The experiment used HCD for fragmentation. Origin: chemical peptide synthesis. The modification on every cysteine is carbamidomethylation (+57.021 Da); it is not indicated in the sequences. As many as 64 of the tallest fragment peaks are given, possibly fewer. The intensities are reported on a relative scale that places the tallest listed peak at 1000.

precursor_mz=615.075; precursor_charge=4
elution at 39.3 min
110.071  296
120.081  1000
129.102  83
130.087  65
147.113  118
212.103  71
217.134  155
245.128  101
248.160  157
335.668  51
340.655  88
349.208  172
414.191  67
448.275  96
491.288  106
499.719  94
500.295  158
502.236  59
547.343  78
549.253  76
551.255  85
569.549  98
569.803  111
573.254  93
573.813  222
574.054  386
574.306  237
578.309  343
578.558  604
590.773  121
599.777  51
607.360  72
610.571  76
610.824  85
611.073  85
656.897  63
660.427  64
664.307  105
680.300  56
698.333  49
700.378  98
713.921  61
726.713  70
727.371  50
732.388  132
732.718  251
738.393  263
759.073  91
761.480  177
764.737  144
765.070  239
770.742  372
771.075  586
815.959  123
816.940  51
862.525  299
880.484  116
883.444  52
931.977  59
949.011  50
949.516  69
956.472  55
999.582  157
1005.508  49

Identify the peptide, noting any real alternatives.
FPNTTHEGFNVTLHTTLVVTTK (prob. 99%)

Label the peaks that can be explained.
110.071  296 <immonium H>
120.081  1000 <immonium F>
129.102  83 <y1-18>
130.087  65 <y1-17>
147.113  118 <y1>
212.103  71 <internal PN>
217.134  155 <a2>
245.128  101 <b2>
248.160  157 <y2>
335.668  51 <?>
340.655  88 <?>
349.208  172 <y3>
414.191  67 <b7^2+>
448.275  96 <y4>
491.288  106 <y9-18^2+>
499.719  94 <?>
500.295  158 <y9^2+>
502.236  59 <?>
547.343  78 <y5>
549.253  76 <?>
551.255  85 <internal PNTTH>
569.549  98 <?>
569.803  111 <?>
573.254  93 <b10^2+>
573.813  222 <?>
574.054  386 <?>
574.306  237 <?>
578.309  343 <y21^4+>
578.558  604 <y21^4+ 13C>
590.773  121 <?>
599.777  51 <?>
607.360  72 <y11^2+>
610.571  76 <prec-18^4+>
610.824  85 <prec-17^4+>
611.073  85 <prec-17^4+ 13C>
656.897  63 <y12^2+>
660.427  64 <y6>
664.307  105 <b12-18^2+>
680.300  56 <internal PNTTHE>
698.333  49 <b6>
700.378  98 <y19^3+>
713.921  61 <y13^2+>
726.713  70 <?>
727.371  50 <?>
732.388  132 <?>
732.718  251 <?>
738.393  263 <y20^3+>
759.073  91 <?>
761.480  177 <y7>
764.737  144 <?>
765.070  239 <?>
770.742  372 <y21^3+>
771.075  586 <y21^3+ 13C>
815.959  123 <y15^2+>
816.940  51 <?>
862.525  299 <y8>
880.484  116 <y16^2+>
883.444  52 <?>
931.977  59 <?>
949.011  50 <y17^2+>
949.516  69 <y17^2+ 13C>
956.472  55 <?>
999.582  157 <y9>
1005.508  49 <b18^2+>